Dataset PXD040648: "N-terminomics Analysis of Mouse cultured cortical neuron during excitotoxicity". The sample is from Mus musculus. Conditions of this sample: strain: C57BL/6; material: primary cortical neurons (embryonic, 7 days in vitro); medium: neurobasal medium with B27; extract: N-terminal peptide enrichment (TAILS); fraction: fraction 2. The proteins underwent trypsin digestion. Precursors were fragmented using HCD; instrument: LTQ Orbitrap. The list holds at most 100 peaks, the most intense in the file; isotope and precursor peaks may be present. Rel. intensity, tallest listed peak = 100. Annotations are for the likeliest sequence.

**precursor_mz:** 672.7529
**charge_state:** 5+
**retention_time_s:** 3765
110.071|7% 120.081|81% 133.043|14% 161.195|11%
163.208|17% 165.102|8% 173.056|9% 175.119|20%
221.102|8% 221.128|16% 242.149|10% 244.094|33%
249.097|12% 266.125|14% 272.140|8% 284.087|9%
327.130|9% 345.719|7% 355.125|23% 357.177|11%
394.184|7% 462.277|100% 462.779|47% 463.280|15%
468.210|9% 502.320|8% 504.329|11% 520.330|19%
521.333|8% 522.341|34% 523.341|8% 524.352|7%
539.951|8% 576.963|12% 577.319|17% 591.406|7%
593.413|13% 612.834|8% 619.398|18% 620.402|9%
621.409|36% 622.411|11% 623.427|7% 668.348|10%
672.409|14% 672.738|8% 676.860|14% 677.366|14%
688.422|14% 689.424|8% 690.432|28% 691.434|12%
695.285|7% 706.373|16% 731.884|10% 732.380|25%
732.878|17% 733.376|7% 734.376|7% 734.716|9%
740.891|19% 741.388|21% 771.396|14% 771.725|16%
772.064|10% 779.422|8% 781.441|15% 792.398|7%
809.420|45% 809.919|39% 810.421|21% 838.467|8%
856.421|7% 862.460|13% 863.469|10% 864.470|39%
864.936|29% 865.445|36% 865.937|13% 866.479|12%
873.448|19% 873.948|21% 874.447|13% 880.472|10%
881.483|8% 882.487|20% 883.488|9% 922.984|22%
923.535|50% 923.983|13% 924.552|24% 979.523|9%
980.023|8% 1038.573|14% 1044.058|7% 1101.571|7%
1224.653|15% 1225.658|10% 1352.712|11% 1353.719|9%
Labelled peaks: 175.119 (y1 +R); 706.373 (y6); 462.277 (y8(2+) +GK(+32.06)); 1038.573 (y9 +D); 1224.653 (y10 +W); 612.834 (y10(2+)); 1352.712 (y11 +Q); 676.860 (y11(2+)); 740.891 (y12(2+) +Q); 809.420 (y13(2+) +H); 539.951 (y13(3+)); 873.448 (y14(2+) +Q); 922.984 (y15(2+) +V); 979.523 (y16(2+) +L); 734.376 (y19(3+) +DGA); 524.352 (b4); 623.427 (b5 +V); 668.348 (y11-NH3(2+)); 731.884 (y12-H2O(2+)); 732.380 (y12-NH3(2+)); 864.936 (y14-NH3(2+)); 173.056 (internal-DG); 242.149 (internal-GAL); 244.094 (internal-QD); 266.125 (internal-QH); 357.177 (internal-DGAL); 394.184 (internal-QHQ); 110.071 (immonium H); 120.081 (immonium F); 133.043 (immonium C(cam)); 462.779 (y8(2+) M+1); 463.280 (y8(2+) M+2); 677.366 (y11(2+) M+1); 732.878 (y12-NH3(2+) M+1); 733.376 (y12-NH3(2+) M+2); 734.716 (y19(3+) M+1); 741.388 (y12(2+) M+1); 809.919 (y13(2+) M+1); 810.421 (y13(2+) M+2); 865.445 (y14-NH3(2+) M+1); 873.948 (y14(2+) M+1); 874.447 (y14(2+) M+2); 980.023 (y16(2+) M+1); 1225.658 (y10 M+1); 1353.719 (y11 M+1)
Likeliest peptide: (+32.06)-K(+32.06)TETVC(+57.02)TFQDGALVQHQQWDGK(+32.06)ESTITR
Assignment confidence: 0.90
PTMs: a deuterated dimethyl label on the N-terminus, a deuterated dimethyl label on K1, carbamidomethylation on C6 and a deuterated dimethyl label on K22 | Molecular formula: C145H219[2H]12N41O48S | Monoisotopic mass: 3358.7369 Da | Precursor error: -2.6 ppm | Intensity explained: 54% | Bonds covered: 14 of 27 | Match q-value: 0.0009 | Protein match: Fatty acid-binding protein 5 (Fabp5, Q05816) | Precursor neutral mass: 3358.728 Da